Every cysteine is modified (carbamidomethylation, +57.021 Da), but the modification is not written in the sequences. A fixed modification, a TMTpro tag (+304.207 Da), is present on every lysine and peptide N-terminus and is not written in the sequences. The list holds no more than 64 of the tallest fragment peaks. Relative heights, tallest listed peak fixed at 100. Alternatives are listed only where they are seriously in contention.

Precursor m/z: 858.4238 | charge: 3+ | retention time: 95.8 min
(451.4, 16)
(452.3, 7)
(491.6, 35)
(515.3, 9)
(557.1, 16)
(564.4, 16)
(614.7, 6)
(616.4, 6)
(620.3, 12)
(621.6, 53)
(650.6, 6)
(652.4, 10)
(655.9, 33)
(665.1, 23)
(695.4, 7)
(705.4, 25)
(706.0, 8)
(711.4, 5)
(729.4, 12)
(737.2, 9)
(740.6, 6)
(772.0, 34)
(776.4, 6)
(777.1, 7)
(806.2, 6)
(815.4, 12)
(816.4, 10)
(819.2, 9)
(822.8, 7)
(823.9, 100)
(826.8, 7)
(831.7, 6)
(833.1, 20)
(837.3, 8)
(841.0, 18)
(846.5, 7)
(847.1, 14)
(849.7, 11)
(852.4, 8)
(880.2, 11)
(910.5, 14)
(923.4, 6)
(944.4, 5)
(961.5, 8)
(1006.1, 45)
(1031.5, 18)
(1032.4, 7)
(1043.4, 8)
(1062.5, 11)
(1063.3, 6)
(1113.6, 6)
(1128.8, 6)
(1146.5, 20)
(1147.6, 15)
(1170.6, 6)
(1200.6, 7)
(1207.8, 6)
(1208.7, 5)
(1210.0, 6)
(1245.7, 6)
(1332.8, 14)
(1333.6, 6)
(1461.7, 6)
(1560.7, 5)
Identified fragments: y5 652.4 | y6 815.4 | y7 944.4 | y8 1031.5 | y9 1146.5 | y10 1245.7 | y12 1461.7 | b2 515.3 | b3 616.4 | b4 729.4 | b6 2+ 491.6 | b7 2+ 557.1 | b8 2+ 621.6 | b9 2+ 665.1 | b11 2+ 772.0 | b13 2+ 880.2 | b14 2+ 961.5 | b15 2+ 1043.4 | b4-H2O 711.4 | b9-H2O 2+ 655.9 | b10-H2O 2+ 705.4 | prec-H2O 3+ 852.4 | y8 M+1 1032.4 | y9 M+1 1147.6
What it could be: {"PITLHDMESVDSEYYNSLR": "99%"}
Molecular formula: C106[13C]7H174N26[15N]2O38S
Cleavages seen: 13 of 18
Taxon: Homo sapiens
Order not shown by the fragments: P1-I2, H5-D6, N16-R19

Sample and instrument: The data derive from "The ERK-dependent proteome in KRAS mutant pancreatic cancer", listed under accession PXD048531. Species: Homo sapiens. Sample details: material: cultured cells; health: pancreatic ductal adenocarcinoma (KRAS mutant); extract: total peptides (global proteome); multiplexed conditions: SCH772984 1 uM vs vehicle (DMSO), 1 h and 24 h; fraction: 16. Enzymatic digestion was performed using trypsin. Spectra were acquired by CID fragmentation; the instrument was Orbitrap Fusion Lumos. MS2 resolution: low (0.5 m/z tolerance).